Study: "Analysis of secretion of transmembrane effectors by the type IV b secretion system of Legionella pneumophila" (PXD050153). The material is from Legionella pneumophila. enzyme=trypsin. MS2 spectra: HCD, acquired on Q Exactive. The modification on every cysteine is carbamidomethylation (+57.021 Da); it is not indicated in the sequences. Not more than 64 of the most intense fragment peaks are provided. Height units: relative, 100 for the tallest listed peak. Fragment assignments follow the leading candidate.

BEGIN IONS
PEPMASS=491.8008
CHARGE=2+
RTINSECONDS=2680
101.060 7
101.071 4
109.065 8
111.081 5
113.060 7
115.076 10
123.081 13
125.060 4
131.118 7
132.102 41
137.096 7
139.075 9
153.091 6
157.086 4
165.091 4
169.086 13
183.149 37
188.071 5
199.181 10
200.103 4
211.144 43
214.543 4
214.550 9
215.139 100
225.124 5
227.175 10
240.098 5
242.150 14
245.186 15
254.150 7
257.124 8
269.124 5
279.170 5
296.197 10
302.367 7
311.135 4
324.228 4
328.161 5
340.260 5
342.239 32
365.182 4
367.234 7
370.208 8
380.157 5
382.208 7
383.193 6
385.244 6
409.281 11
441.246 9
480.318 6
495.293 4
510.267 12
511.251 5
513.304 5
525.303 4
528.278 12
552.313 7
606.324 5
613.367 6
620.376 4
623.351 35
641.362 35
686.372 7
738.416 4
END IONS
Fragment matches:
132.102  y1
245.186  y2
342.239  y3
242.150  b2
370.208  b3
441.246  b4
528.278  b5
641.362  b6
738.416  b7
227.175  y2-H2O
324.228  y3-H2O
225.124  b2-NH3
510.267  b5-H2O
511.251  b5-NH3
623.351  b6-H2O
613.367  a6
328.161  internal QQA
101.071  imm. Q
First choice: LQQASLPLL
Assignment confidence: firm
Theoretical neutral mass: 981.5859 Da
Error: +1.2 ppm
Backbone bonds with an ion: 7 of 8
Source protein: Chymotrypsinogen A (P00766)
Location: 155-163